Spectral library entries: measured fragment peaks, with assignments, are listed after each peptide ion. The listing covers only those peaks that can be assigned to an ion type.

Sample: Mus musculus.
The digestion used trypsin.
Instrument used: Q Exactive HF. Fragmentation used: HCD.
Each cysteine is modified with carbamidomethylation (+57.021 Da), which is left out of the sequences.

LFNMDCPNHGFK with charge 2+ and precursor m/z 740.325
120.081/1000 [imm(F)],129.102/370 [y1-H2O],130.086/82 [y1-NH3],147.112/237 [y1],218.095/92 [int. NM-CO]
233.164/729 [a2],246.091/62 [int. NM],261.158/332 [b2],262.117/216 [int. FN],351.200/73 [y3]
375.199/212 [b3],488.255/109 [y4],610.251/45 [y10^2+],682.332/52 [y6-NH3],699.349/330 [y6]
859.380/236 [y7],974.408/316 [y8],1105.446/234 [y9],1219.485/264 [y10]
Estimated confidence: near certain

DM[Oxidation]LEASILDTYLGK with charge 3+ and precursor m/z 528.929
129.102/542 [y1-H2O],130.086/260 [y1-NH3],136.075/799 [imm(Y)],147.112/385 [y1],159.112/129 [y3^2+]
173.128/506 [int. SI-CO],183.112/157 [int. SI-H2O],186.123/203 [y2-H2O],187.107/147 [y2-NH3],199.071/164 [b2-CH4SO]
201.122/243 [int. SI],204.134/980 [y2],217.080/78 [int. DT],229.117/273 [int. LD],237.122/196 [int. TY-CO]
243.133/204 [int. LE],263.069/1000 [b2],265.117/178 [int. TY],312.153/171 [b3-CH4SO],314.170/295 [int. LEA]
317.217/716 [y3],330.162/162 [int. LDT],362.132/478 [int. DTY-H2O],376.152/536 [b3],380.143/301 [int. DTY]
480.275/227 [y4],493.228/167 [int. LDTY],505.193/394 [b4],576.228/197 [b5],581.330/501 [y5]
599.263/146 [b6-CH4SO],645.248/196 [b6-H2O],663.261/154 [b6],678.341/215 [y6-H2O],696.354/975 [y6]
791.421/55 [y7-H2O],809.435/454 [y7]
Estimated confidence: near certain

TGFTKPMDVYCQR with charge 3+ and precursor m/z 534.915
120.081/969 [imm(F)],131.081/289 [a2],136.075/569 [imm(Y)],158.092/79 [y1-NH3],159.076/319 [b2]
175.118/414 [y1],177.101/156 [int. GF-CO],205.096/81 [int. GF],212.139/142 [int. TK-H2O],230.149/392 [int. TK]
286.149/39 [y2-NH3],303.178/139 [y2],306.144/87 [b3],344.126/153 [int. PMD],446.178/44 [y3-NH3]
463.206/470 [y3],598.776/36 [y9^2+],626.267/667 [y4],725.331/233 [y5],840.365/206 [y6]
878.401/120 [b8],971.400/110 [y7],1068.454/1000 [y8]
Estimated confidence: near certain

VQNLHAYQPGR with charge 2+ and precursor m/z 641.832
158.092/134 [y1-NH3],175.118/640 [y1],211.106/144 [b2-NH3],228.133/802 [b2],312.162/123 [y3-NH3]
329.193/464 [y3],342.173/564 [b3],620.313/511 [y5],691.345/867 [y6],828.412/1000 [y7]
941.481/181 [y8],1055.538/217 [y9]
Estimated confidence: near certain